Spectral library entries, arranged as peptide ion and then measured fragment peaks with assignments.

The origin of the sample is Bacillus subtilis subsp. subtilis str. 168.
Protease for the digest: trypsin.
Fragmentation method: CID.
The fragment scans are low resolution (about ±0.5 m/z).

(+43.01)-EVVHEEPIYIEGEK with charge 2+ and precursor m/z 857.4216
272.09 [4] "b2"
333.31 [5] "y3"
378.13 [4]
396.17 [3]
444.32 [4] "y4-18"
462.28 [6] "y4"
491.33 [5]
508.28 [13] "b4"
509.20 [3] "b4 13C"
511.31 [4]
575.37 [8] "y5"
594.32 [5]
620.45 [4]
637.29 [17] "b5"
672.44 [85] "y11(2+)"
721.88 [22] "y12(2+)"
722.48 [10]
723.38 [7]
738.41 [20] "y6"
749.52 [12]
762.22 [4]
766.42 [27] "b6"
767.46 [5] "b6 13C"
771.45 [25] "y13(2+)"
795.82 [9]
800.61 [4]
804.89 [52]
813.95 [5]
814.64 [6]
818.13 [5]
826.34 [8]
827.15 [37]
835.81 [100]
836.48 [46]
839.25 [9]
840.31 [21]
848.28 [5]
849.20 [9]
931.54 [5] "y8-17"
948.52 [63] "y8"
949.53 [12] "y8 13C"
976.53 [9] "b8"
1046.44 [5]
1055.48 [4]
1059.69 [7] "y9-18"
1060.57 [3]
1077.64 [53] "y9"
1078.66 [9] "y9 13C"
1139.49 [10] "b9"
1188.61 [5] "y10-18"
1202.66 [12]
1203.66 [6]
1206.66 [68] "y10"
1207.74 [20] "y10 13C"
1235.84 [3]
1246.84 [4]
1252.74 [6] "b10"
1343.70 [39] "y11"
1344.72 [9] "y11 13C"
1381.80 [7] "b11"
1382.80 [4] "b11 13C"
1438.80 [3] "b12"
1550.80 [4]
1567.79 [4] "b13"
How sure: 85%